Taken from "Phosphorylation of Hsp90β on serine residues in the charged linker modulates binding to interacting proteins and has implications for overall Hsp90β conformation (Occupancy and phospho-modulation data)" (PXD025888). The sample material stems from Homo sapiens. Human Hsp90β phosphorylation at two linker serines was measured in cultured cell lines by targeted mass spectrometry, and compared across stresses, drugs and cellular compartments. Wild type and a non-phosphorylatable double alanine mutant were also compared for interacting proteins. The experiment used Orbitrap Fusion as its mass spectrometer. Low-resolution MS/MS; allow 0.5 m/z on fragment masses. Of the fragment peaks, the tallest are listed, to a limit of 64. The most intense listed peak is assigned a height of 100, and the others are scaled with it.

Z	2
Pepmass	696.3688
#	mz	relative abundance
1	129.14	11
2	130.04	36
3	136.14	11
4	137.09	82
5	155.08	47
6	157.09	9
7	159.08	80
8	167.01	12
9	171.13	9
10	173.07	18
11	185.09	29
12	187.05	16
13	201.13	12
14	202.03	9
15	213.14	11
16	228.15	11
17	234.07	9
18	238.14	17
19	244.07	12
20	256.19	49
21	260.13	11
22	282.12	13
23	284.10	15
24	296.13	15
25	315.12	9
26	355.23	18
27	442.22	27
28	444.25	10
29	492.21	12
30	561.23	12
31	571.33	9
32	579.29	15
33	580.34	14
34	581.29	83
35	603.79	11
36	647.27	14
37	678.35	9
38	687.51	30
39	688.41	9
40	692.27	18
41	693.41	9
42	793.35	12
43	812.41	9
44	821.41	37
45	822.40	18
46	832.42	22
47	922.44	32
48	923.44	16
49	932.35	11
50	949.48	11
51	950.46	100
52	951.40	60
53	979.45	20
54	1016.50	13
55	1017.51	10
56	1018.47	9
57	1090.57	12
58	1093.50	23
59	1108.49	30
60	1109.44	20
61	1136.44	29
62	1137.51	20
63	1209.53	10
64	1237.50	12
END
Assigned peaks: {"155.08": "y1 +K[Label:13C(6)15N(2)]", "256.19": "y2 +T", "442.22": "y3 +W", "571.33": "y4 +E", "296.13": "b2 +R[Label:13C(6)15N(4)]E", "492.21": "b4 +PV", "579.29": "b5 +S", "692.27": "b6 +L", "821.41": "b7 +E", "950.46": "b8 +E", "1136.44": "b9 +W", "1237.50": "b10 +T", "137.09": "y1-H2O", "238.14": "y2-H2O", "561.23": "b5-H2O", "932.35": "b8-H2O", "687.51": "p-H2O²⁺", "159.08": "W immonium", "693.41": "b6 isotope", "822.40": "b7 isotope", "951.40": "b8 isotope", "1137.51": "b9 isotope"}
Putative peptide: R[Label:13C(6)15N(4)]EPVSLEEWTK[Label:13C(6)15N(2)], 0.99
Molecular formula: C49[13C]12H96N10[15N]6O20 | Calculated mass: 1390.7211 Da | Precursor error: +1.4 ppm | Matched intensity: 51% | Source protein: TBC1 domain family member 15 (TBC1D15, Q8TC07) | Residues: 314-324 | Order not fixed by the main ion series: R1-E2, P3-V4